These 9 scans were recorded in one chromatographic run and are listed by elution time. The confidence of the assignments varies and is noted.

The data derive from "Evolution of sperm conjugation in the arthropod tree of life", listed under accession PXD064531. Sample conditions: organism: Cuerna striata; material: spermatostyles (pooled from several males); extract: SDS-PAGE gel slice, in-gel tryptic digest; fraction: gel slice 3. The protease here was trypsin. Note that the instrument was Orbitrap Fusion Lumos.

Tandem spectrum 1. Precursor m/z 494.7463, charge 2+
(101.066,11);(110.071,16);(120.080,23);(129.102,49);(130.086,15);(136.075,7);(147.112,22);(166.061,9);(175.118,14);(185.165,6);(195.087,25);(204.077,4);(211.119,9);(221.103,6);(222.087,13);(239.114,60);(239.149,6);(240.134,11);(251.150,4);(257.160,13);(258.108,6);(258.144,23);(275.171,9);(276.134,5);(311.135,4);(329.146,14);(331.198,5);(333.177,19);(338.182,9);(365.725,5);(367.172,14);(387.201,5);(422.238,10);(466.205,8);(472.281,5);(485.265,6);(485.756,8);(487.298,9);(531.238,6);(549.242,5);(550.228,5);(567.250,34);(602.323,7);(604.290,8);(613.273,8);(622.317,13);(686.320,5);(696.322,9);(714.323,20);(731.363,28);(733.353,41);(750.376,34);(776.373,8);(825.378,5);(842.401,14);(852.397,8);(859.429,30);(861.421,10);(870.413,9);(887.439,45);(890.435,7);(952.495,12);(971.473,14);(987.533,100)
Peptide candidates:
#1 THQEAFQK - 99%
Mods: none | Elemental formula: C43H65N13O14 | Theoretical neutral mass: 987.4774 Da | Protein match: Dihydrolipoyllysine-residue succinyltransferase component of 2-oxoglutarate dehydrogenase complex, mitochondrial (g.42201, A0A1B6GT63) | Order not shown by the fragments: E4-A5
What each peak is: 239.114 (b2), 129.102 (y1-H2O), 887.439 (y7), 733.353 (y6-NH3), 750.376 (y6), 567.250 (b5), 120.080 (F immonium), 258.144 (y2-NH3), 147.112 (y1), 714.323 (b6), 110.071 (H immonium), 130.086 (y1-NH3), 367.172 (b3), 329.146 (internal-QEA), 622.317 (y5), 257.160 (y2-H2O), 422.238 (y3), 870.413 (y7-NH3), 211.119 (a2), 275.171 (y2), 466.205 (internal-HQEA), 258.108 (internal-QE), 221.103 (b2-H2O), 550.228 (b5-NH3), 276.134 (internal-FQ), 686.320 (a6), 549.242 (b5-H2O), 311.135 (internal-QEA-H2O)

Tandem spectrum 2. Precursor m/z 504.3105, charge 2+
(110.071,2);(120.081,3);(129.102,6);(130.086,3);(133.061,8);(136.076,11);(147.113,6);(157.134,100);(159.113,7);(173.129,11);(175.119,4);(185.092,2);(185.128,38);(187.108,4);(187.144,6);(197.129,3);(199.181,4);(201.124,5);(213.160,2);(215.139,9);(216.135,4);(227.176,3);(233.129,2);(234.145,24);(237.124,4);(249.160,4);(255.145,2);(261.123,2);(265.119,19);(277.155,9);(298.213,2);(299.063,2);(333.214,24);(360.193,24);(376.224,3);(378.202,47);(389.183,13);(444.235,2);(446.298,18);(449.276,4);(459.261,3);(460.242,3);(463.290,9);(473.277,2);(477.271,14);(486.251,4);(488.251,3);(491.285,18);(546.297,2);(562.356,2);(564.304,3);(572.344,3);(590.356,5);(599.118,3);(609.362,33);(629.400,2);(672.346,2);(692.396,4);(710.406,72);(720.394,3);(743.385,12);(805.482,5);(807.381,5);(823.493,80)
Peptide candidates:
#1 AIITYLVSK - 99%
Mods: none | Elemental formula: C48H82N10O13 | Theoretical neutral mass: 1006.6063 Da | Order not shown by the fragments: A1-I2
What each peak is: 157.134 (a2), 823.493 (y7), 710.406 (y6), 378.202 (internal-ITY), 185.128 (b2), 609.362 (y5), 333.214 (y3), 234.145 (y2), 360.193 (internal-ITY-H2O), 265.119 (internal-TY), 491.285 (internal-IITY), 446.298 (y4), 477.271 (internal-TYLV), 136.076 (Y immonium), 277.155 (internal-YL), 215.139 (y4-NH3 2+), 159.113 (internal-VS-CO), 147.113 (y1), 129.102 (y1-H2O), 805.482 (y7-H2O), 187.108 (internal-VS), 237.124 (internal-TY-CO), 692.396 (y6-H2O), 199.181 (internal-II-CO), 249.160 (internal-YL-CO), 216.135 (y2-H2O), 376.224 (internal-YLV), 227.176 (internal-II), 130.086 (y1-NH3), 298.213 (b3), 213.160 (internal-LV)

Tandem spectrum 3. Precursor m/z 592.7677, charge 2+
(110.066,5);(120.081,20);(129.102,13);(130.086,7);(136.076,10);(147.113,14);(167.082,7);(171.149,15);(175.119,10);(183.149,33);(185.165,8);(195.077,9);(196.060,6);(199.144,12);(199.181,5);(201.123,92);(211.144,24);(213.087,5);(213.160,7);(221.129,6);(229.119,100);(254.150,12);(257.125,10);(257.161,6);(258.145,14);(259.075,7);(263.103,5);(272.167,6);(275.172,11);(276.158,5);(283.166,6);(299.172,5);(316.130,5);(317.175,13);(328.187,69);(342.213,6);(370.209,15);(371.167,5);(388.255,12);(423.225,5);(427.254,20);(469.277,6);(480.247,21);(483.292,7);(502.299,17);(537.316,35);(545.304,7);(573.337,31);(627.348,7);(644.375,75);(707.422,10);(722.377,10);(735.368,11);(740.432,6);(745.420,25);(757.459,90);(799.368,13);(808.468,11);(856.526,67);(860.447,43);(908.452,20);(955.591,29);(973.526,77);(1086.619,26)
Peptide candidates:
#1 EM(+15.99)WEIGFEK - 90%
Mods: oxidation on M2 | Elemental formula: C54H77N11O17S | Theoretical neutral mass: 1183.5220 Da | Protein match: Cytosol aminopeptidase (g.14109, A0A1B6FE83) | Order not shown by the fragments: E1-M2, E4-I5
What each peak is: 480.247 (y4), 908.452 (y7), 120.081 (F immonium), 258.145 (y2-H2O), 147.113 (y1), 129.102 (y1-H2O), 722.377 (y6), 130.086 (y1-NH3), 259.075 (b2-H2O), 423.225 (y3), 276.158 (y2), 213.087 (b2-CH4SO)
Probably mixed in: DIVVIAANLQK/2 at m/z 592.36, with 229.119 (b2), 275.172 (y2), 328.187 (b3), 388.255 (y3), 427.254 (b4), 502.299 (y4), 573.337 (y5), 644.375 (y6), 757.459 (y7), 856.526 (y8), 955.591 (y9)

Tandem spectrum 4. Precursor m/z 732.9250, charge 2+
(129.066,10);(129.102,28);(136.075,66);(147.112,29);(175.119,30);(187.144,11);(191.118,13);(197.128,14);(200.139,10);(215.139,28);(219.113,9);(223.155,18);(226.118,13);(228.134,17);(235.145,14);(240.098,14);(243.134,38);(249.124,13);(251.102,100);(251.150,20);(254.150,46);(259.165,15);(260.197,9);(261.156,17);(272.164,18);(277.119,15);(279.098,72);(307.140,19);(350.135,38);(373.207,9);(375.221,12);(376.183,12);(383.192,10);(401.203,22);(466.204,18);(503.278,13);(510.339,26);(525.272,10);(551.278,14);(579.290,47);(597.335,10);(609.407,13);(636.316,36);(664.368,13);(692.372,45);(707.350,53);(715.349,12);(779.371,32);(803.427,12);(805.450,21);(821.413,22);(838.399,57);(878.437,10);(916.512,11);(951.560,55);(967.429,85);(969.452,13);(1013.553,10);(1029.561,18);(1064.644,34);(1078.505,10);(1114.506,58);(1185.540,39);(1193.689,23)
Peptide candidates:
#1 GTIEIINDVHILK - 90%
#2 GTIEIINDVHLLK - 5%
Mods: none | Elemental formula: C66H113N17O20 | Theoretical neutral mass: 1463.8348 Da | Order not shown by the fragments: G1-I3, I6-D8, H10-I11
What each peak is under the best match: 951.560 (y8), 254.150 (b3-H2O), 1064.644 (y9), 147.112 (y1), 129.102 (y1-H2O), 510.339 (y4), 1193.689 (y10), 401.203 (b4), 609.407 (y5), 383.192 (b4-H2O), 260.197 (y2), 373.207 (a4)

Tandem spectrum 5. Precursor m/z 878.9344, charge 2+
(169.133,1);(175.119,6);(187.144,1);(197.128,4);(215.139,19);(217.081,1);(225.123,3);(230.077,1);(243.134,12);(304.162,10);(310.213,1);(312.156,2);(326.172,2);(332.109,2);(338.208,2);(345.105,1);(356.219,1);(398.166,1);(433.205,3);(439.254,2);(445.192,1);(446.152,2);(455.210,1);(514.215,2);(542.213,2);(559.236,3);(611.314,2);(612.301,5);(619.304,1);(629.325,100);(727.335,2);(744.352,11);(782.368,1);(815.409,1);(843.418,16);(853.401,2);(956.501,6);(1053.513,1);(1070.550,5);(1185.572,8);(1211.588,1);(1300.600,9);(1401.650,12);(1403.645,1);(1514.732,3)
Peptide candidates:
#1 ELLTDDNIVDPVEER - 99%
Mods: none | Elemental formula: C74H121N19O30 | Theoretical neutral mass: 1755.8527 Da | Order not shown by the fragments: E1-L2, P11-V12
What each peak is: 629.325 (y5), 215.139 (a2), 843.418 (y7), 243.134 (b2), 1401.650 (y12), 744.352 (y6), 304.162 (y2), 1300.600 (y11), 1185.572 (y10), 175.119 (y1), 956.501 (y8), 1070.550 (y9), 612.301 (y5-NH3), 197.128 (internal-PV), 433.205 (y3), 225.123 (b2-H2O), 1514.732 (y13), 332.109 (internal-TDD), 312.156 (internal-VDP), 446.152 (internal-TDDN), 338.208 (b3-H2O), 439.254 (b4-H2O), 326.172 (internal-PVE), 611.314 (y5-H2O), 217.081 (internal-TD), 345.105 (internal-DDN), 356.219 (b3), 445.192 (internal-LTDD), 1053.513 (y9-NH3), 455.210 (internal-PVEE), 230.077 (internal-DN), 169.133 (internal-PV-CO)

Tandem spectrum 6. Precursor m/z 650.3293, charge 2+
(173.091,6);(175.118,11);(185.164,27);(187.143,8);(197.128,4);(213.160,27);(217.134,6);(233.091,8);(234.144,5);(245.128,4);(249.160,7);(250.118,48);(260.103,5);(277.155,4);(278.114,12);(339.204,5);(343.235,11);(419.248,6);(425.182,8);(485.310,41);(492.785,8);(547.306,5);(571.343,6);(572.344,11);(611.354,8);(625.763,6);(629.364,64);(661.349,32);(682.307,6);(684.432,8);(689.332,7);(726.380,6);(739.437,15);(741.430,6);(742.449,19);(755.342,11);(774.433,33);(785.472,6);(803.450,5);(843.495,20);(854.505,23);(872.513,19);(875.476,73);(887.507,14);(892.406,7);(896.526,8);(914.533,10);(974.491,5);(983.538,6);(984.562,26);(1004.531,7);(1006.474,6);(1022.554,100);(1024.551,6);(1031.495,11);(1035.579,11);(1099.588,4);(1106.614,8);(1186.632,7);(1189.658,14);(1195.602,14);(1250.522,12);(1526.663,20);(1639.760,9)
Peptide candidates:
#1 NYFTINQLMR - 99%
Mods: none | Elemental formula: C58H90N16O16S | Theoretical neutral mass: 1298.6441 Da | Order not shown by the fragments: N1-Y2, L8-M9
What each peak is: 1022.554 (y8), 875.476 (y7), 250.118 (a2), 774.433 (y6), 661.349 (y5), 278.114 (b2), 175.118 (y1), 425.182 (b3), 1004.531 (y8-H2O), 419.248 (y3), 547.306 (y4), 260.103 (b2-H2O)
Probably mixed in: KLDITLTSYATLGSPGLAK/3 at m/z 650.37, with 485.310 (y5), 572.344 (y6), 629.364 (y7), 684.432 (b6), 742.449 (y8), 843.495 (y9), 872.513 (b8), 914.533 (y10), 1035.579 (b9), 1106.614 (b10)

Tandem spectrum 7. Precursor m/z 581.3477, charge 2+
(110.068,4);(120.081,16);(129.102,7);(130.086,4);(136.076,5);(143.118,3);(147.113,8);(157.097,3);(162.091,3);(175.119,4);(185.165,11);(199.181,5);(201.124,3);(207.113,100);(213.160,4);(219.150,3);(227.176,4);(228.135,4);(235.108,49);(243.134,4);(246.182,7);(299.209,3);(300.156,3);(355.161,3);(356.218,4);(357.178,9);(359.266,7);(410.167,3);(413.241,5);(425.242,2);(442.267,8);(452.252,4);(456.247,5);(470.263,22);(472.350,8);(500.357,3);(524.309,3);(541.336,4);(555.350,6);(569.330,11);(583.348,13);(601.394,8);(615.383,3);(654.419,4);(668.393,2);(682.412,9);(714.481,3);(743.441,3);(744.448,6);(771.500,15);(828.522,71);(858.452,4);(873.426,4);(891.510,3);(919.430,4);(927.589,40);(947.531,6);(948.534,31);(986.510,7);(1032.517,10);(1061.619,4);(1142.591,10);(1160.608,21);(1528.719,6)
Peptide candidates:
#1 SFVGGIELIVK - 99%
Mods: none | Elemental formula: C55H92N12O15 | Theoretical neutral mass: 1160.6805 Da | Protein match: Armadillo repeat-containing domain-containing protein (g.29962, A0A1B6G3K0) | Order not shown by the fragments: S1-F2
What each peak is: 207.113 (a2), 828.522 (y8), 235.108 (b2), 927.589 (y9), 120.081 (F immonium), 771.500 (y7), 185.165 (internal-IV-CO), 357.178 (internal-GGIE), 147.113 (y1), 601.394 (y5), 472.350 (y4), 246.182 (y2), 359.266 (y3), 129.102 (y1-H2O), 199.181 (internal-LI-CO), 413.241 (internal-GIEL), 243.134 (internal-IE), 213.160 (internal-IV), 228.135 (internal-GGI), 130.086 (y1-NH3), 227.176 (internal-LI), 356.218 (internal-IEL), 157.097 (internal-VG), 300.156 (internal-GIE), 714.481 (y6)

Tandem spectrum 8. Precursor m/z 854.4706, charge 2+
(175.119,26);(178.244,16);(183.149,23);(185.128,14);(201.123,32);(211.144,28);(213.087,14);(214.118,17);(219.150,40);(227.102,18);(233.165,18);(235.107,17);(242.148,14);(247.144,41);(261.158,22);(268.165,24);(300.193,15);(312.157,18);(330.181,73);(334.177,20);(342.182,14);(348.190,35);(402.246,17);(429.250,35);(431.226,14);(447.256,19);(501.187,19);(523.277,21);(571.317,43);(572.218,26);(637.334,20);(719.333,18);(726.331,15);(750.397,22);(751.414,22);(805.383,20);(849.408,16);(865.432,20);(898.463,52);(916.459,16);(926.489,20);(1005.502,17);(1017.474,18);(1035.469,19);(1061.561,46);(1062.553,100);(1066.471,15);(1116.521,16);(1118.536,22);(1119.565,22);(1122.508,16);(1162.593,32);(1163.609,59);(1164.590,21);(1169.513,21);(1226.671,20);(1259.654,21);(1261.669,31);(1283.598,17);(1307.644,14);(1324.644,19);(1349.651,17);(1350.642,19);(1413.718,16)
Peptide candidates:
#1 VFTVVTPVDLNYNVK - 99%
Mods: none | Elemental formula: C80H126N18O23 | Theoretical neutral mass: 1706.9243 Da | Order not shown by the fragments: V1-F2, P7-V8, Y12-K15
What each peak is: 330.181 (b3-H2O), 1061.561 (y9), 247.144 (b2), 219.150 (a2), 429.250 (b4-H2O), 348.190 (b3), 1162.593 (y10), 1261.669 (y11), 750.397 (y6), 523.277 (y4), 637.334 (y5), 865.432 (y7), 447.256 (b4)

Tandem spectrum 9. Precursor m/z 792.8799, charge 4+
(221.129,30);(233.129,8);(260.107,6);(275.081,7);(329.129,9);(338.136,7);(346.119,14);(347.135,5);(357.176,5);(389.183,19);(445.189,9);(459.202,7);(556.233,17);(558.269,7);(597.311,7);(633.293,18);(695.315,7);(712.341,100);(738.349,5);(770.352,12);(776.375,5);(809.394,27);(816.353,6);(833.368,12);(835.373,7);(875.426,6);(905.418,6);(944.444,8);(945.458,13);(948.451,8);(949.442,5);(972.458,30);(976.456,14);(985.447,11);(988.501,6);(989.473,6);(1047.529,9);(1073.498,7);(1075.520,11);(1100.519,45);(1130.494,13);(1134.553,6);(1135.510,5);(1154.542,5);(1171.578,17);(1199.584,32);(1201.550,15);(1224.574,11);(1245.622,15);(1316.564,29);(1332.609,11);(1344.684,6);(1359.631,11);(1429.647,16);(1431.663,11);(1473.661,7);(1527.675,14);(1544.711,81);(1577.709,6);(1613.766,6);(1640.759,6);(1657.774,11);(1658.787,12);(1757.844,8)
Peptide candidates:
#1 TFGEAAGHPDGLAVLGVFLDAGSTDHPEMEK - 60%
What each peak is: 1199.584 (y23 2+), 221.129 (a2), 1316.564 (y12), 389.183 (y3-H2O), 633.293 (y5), 1429.647 (y13), 1130.494 (y10), 1658.787 (y15-H2O 13C), 770.352 (y6), 1224.574 (b13), 1657.774 (y15-H2O), 260.107 (y4-NH3 2+), 1135.510 (b12-H2O)